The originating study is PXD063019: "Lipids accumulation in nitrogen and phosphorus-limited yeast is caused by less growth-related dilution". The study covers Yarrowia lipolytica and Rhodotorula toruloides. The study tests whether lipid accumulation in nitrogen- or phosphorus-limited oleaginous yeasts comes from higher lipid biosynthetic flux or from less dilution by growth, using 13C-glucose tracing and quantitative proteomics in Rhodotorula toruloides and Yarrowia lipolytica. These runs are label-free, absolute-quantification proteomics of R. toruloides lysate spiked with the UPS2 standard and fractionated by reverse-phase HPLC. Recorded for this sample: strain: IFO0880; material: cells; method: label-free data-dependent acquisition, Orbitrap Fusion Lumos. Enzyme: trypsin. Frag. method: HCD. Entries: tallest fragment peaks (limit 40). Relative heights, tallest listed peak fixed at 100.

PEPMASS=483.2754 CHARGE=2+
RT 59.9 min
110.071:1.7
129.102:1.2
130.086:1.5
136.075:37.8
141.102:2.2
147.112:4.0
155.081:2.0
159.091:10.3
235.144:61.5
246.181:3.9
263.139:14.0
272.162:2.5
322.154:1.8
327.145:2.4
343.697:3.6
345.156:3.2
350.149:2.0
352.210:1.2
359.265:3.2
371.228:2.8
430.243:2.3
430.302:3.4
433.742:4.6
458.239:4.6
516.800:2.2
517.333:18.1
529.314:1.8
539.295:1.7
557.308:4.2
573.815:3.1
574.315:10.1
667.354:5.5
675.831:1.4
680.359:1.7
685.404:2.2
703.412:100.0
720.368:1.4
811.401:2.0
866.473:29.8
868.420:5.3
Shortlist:
1. VYWSALVK [99%]
Precursor error: -2.0 ppm
Intensity explained: 87%
Bonds covered: 7 of 7
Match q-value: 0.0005
Residues whose order the peaks leave open: none
Assignments:
147.112 → y1
246.181 → y2
359.265 → y3
430.302 → y4
517.333 → y5
703.412 → y6
352.210 → y6^2
866.473 → y7
433.742 → y7^2
263.139 → b2
720.368 → b6
129.102 → y1-H2O
130.086 → y1-NH3
685.404 → y6-H2O
343.697 → y6-NH3^2
235.144 → a2
272.162 → internal SAL
322.154 → internal YW-CO
327.145 → internal WSA-H2O
345.156 → internal WSA
350.149 → internal YW
371.228 → internal SALV
458.239 → internal WSAL
136.075 → imm Y
159.091 → imm W